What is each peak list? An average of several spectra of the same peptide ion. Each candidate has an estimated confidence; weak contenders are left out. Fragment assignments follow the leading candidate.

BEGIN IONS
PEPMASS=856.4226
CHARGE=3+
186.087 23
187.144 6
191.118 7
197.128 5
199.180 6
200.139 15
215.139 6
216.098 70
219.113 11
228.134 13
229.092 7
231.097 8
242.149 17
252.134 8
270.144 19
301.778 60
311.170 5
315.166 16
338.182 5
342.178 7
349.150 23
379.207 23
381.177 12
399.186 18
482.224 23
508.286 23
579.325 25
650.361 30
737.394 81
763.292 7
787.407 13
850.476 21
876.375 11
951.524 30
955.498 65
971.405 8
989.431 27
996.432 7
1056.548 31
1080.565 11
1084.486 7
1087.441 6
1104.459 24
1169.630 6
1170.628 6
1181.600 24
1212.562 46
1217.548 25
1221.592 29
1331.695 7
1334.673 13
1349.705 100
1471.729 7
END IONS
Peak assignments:
| m/z | ion |
|---|---|
| 787.407 | y6 |
| 955.498 | y8 |
| 1056.548 | y9 |
| 1169.630 | y10 |
| 971.405 | b8 |
| 1084.486 | b9 |
| 1212.562 | b10 |
| 1170.628 | y10 isotope |
Best hit: IAIEC(cam)HSC(cam)IQWLTPALENFHK
Certainty: strong
Elemental formula: C115H175N31O32S2
Theoretical neutral mass: 2566.2461 Da
Bonds covered: 7 of 20
Protein match: HTH-type transcriptional regulator MetR (metR, P0A9F9)
Location: 93-113

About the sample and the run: The biological material was derived from Escherichia coli. The peptide ions were fragmented by HCD.